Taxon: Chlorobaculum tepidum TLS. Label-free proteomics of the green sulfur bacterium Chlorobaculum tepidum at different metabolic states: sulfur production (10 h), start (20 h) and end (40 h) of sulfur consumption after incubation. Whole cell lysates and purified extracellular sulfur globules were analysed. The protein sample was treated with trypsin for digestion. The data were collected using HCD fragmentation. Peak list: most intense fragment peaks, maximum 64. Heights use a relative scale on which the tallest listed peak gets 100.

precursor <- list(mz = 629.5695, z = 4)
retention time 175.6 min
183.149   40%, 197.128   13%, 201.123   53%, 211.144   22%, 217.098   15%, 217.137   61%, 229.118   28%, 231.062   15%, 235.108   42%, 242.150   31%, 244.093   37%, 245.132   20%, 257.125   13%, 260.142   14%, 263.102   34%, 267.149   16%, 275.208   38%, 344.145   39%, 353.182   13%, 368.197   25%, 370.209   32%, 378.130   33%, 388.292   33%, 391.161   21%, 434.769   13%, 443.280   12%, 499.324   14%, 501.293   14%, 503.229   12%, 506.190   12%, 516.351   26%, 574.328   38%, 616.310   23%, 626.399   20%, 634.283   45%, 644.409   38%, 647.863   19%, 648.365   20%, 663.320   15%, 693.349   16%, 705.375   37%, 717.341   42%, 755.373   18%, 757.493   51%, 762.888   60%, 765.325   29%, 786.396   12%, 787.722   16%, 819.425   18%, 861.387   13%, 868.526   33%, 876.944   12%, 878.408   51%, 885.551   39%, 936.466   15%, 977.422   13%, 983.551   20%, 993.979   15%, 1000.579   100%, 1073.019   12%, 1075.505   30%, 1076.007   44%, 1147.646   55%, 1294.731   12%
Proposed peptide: LMKNEFDLDDFFDQLQQLKK
Confidence: secure, 99%
Molecular formula: C114H175N27O35S
Monoisotopic mass: 2514.2465 Da
Mass error: +1.0 ppm
Backbone bonds with an ion: 15 of 19
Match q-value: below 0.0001
Source protein: Signal recognition particle protein (ffh, Q8KD87)
Precursor neutral mass: 2514.249 Da
Residues the ladder does not order: L1-M2, K3-E5
Marked peaks:
y8	1000.579
a2	217.137
y12(2+)	762.888
y9	1147.646
internal DL-CO	201.123
b7	878.408
y6	757.493
internal FD-CO	235.108
internal DLD	344.145
y7	885.551
y2	275.208
y5	644.409
y9(2+)	574.328
internal NE	244.093
y11(2+)	705.375
internal FD	263.102
y7-NH3	868.526
internal DDF	378.130
y3	388.292
internal QLQ	370.209
internal QL	242.150
internal DL	229.118
y4	516.351
b5	616.310
internal NEF	391.161
y10(2+)+i	648.365
b2	245.132
y8-NH3	983.551
y10(2+)	647.863
y13(2+)	819.425
internal DD	231.062
internal MK	260.142
y4-NH3	499.324
b7-NH3	861.387
y7-NH3(2+)	434.769
internal QQ	257.125
y14(2+)	876.944
y7(2+)	443.280
internal MKNE	503.229
internal NEFD	506.190